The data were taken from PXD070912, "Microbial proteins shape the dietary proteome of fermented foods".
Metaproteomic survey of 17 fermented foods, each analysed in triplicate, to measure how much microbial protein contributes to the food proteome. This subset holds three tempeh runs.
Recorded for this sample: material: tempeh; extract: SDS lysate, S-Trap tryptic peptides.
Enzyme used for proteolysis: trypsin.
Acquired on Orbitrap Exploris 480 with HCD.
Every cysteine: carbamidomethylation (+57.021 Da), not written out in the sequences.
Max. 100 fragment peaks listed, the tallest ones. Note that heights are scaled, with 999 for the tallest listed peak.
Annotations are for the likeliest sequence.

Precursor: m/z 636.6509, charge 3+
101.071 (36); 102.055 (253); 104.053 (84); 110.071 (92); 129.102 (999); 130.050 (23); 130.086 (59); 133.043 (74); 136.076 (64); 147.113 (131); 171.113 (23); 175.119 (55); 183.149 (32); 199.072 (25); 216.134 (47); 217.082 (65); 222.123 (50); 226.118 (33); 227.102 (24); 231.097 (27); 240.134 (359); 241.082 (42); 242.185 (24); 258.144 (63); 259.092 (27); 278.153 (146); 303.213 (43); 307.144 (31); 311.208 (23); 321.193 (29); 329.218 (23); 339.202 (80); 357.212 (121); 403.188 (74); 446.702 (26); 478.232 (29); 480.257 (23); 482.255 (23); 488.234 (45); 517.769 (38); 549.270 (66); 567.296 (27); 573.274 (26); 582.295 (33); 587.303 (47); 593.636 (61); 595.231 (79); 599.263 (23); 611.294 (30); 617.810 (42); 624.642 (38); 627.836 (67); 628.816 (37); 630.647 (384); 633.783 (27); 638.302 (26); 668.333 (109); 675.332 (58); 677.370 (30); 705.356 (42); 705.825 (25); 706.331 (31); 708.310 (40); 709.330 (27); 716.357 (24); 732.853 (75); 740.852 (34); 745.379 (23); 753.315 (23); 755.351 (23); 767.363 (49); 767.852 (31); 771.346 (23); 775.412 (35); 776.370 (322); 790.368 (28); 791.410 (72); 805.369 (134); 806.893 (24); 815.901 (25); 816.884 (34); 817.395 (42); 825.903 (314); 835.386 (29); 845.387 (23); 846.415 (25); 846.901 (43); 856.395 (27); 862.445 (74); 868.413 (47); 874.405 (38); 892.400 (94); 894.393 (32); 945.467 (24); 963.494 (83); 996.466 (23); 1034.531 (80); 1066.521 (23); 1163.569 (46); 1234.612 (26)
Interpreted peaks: 147.113 -> y1; 278.153 -> y2; 478.232 -> y4; 549.270 -> y5; 677.370 -> y6; 791.410 -> y7; 862.445 -> y8; 963.494 -> y9; 482.255 -> y9++; 1034.531 -> y10; 517.769 -> y10++; 1163.569 -> y11; 582.295 -> y11++; 1234.612 -> y12; 617.810 -> y12++; 668.333 -> y13++; 732.853 -> y14++; 776.370 -> y15++; 825.903 -> y16++; 593.636 -> y17+++; 258.144 -> b2; 357.212 -> b3; 745.379 -> b7; 815.901 -> b16++; 129.102 -> y1-H2O; 130.086 -> y1-NH3; 767.363 -> y15-H2O++; 767.852 -> y15-NH3++; 817.395 -> y16-NH3++; 240.134 -> b2-H2O; 339.202 -> b3-H2O; 806.893 -> b16-H2O++; 102.055 -> a1; 329.218 -> a3; 630.647 -> parent-H2O+++; 199.072 -> internal-SE-H2O; 217.082 -> internal-SE; 231.097 -> internal-ET; 104.053 -> immonium M
Best match: EKVSETAEATANKAAEMK
Est. probability: 99%
Modified residues: none
Elemental formula: C78H134N22O31S
Calculated mass: 1906.9306 Da
Explained intensity: 66%
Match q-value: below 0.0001
Neutral mass: 1906.931 Da